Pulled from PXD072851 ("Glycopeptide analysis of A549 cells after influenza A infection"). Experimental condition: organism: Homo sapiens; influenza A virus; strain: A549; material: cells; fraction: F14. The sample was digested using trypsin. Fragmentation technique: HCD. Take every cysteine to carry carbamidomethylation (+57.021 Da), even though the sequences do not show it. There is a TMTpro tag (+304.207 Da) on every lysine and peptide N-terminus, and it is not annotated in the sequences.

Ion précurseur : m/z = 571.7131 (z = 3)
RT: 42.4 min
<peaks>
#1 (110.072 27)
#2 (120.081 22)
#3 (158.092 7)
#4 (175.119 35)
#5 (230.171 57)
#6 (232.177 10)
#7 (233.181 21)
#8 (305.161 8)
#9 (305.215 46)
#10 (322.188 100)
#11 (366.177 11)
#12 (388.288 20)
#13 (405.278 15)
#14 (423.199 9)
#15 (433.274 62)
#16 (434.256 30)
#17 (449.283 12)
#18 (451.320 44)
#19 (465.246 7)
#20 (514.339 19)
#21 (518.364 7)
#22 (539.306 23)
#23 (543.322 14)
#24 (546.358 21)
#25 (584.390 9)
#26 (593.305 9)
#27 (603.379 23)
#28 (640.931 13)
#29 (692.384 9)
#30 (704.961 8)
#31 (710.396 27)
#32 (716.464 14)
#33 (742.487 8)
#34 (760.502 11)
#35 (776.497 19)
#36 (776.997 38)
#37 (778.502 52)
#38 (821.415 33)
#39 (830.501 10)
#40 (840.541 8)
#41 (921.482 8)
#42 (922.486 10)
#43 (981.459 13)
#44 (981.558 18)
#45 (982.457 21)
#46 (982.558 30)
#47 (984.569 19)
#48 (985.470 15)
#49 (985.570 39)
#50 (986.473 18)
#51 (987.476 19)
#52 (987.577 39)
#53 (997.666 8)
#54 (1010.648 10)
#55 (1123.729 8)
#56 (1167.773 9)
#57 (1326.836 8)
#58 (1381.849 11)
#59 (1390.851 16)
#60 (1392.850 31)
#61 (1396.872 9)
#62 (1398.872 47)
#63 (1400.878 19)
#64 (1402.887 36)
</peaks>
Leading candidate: QIGINKK, very high
Modified residues: only the fixed ones
Monoisotopic mass: 1712.1130 Da
Mass error: +2.6 ppm
Taxon: Homo sapiens
Neutral mass: 1712.117 Da
Labelled peaks: [(305.22, "tag ion"), (405.28, "a_1"), (433.27, "b_1"), (451.32, "y_1"), (518.36, "a_2"), (546.36, "b_2"), (584.39, "y_5^2"), (603.38, "b_3"), (640.93, "y_6^2"), (716.46, "b_4"), (830.50, "b_5"), (997.67, "y_3"), (1167.77, "y_5")]